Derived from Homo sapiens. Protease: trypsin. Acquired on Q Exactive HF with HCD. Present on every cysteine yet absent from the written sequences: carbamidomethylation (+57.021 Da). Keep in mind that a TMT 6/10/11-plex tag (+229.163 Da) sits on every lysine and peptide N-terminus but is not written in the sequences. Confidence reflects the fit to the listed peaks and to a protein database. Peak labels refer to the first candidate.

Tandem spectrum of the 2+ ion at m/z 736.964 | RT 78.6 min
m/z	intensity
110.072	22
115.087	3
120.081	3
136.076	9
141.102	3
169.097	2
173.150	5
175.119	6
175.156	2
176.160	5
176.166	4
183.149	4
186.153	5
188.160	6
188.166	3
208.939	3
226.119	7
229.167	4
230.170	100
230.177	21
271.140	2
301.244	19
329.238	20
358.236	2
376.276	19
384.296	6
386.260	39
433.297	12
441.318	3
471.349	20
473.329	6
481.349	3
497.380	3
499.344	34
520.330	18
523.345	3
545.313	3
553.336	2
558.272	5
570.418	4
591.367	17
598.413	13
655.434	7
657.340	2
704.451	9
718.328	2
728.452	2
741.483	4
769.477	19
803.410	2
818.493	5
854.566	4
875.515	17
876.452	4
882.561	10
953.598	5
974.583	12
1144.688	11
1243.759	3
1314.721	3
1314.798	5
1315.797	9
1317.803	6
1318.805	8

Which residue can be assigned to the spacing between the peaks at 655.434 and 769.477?
Delta = 114.043; match: asparagine (N) (residue mass 114.043).

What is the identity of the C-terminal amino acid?
Lysine (K).

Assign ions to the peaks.
376.276 is y1 +K; 433.297 is y2 +G; 520.330 is y3 +S; 591.367 is y4 +A; 704.451 is y5 +L; 818.493 is y6 +N; 875.515 is y7 +G; 974.583 is y8 +V; 1144.688 is y10 +GI; 329.238 is b1 +V; 386.260 is b2 +G; 499.344 is b3 +I; 598.413 is b4 +V; 655.434 is b5 +G; 769.477 is b6 +N; 882.561 is b7 +L; 953.598 is b8 +A; 301.244 is a1; 471.349 is a3; 570.418 is a4; 741.483 is a6; 854.566 is a7; 728.452 is parent-NH3²⁺; 271.140 is VGN internal; 230.170 is whole tag

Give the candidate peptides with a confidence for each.
- VGIVGNLASGK - 0.99